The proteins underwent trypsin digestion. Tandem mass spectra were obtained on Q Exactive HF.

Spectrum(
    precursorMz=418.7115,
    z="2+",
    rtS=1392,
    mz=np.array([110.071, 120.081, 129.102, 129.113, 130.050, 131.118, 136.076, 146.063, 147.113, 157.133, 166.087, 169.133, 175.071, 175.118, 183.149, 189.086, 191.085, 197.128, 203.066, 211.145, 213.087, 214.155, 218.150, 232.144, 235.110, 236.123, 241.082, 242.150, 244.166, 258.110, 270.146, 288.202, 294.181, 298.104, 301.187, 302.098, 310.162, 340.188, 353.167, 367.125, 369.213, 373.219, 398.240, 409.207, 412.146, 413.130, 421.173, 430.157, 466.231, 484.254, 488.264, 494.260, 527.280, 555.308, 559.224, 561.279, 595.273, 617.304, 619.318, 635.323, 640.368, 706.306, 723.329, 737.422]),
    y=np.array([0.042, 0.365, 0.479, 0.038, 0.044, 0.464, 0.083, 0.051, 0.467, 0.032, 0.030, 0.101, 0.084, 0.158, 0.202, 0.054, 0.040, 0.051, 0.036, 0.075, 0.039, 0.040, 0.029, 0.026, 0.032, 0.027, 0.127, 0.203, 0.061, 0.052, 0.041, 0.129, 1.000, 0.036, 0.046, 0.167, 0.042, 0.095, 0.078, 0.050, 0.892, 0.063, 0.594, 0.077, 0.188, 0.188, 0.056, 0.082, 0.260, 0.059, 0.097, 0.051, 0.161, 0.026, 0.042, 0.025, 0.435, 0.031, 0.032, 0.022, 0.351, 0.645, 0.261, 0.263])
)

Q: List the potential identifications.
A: IQEGDFK
How sure: 99%
Other candidates: none close

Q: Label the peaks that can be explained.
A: 120.081 imm(F), 129.102 y1-H2O, 147.113 y1, 214.155 a2, 242.150 b2, 294.181 y2, 302.098 internal-EGD, 353.167 y6-H2O++, 409.207 y3, 430.157 internal-QEGD, 466.231 y4, 595.273 y5, 706.306 y6-NH3, 723.329 y6
Probable co-eluting peptide: VPLEPGPK, 2+, precursor 418.75. Ions: 197.128 b2, 244.166 y2, 301.187 y3, 398.240 y4, 527.280 y5, 640.368 y6, 737.422 y7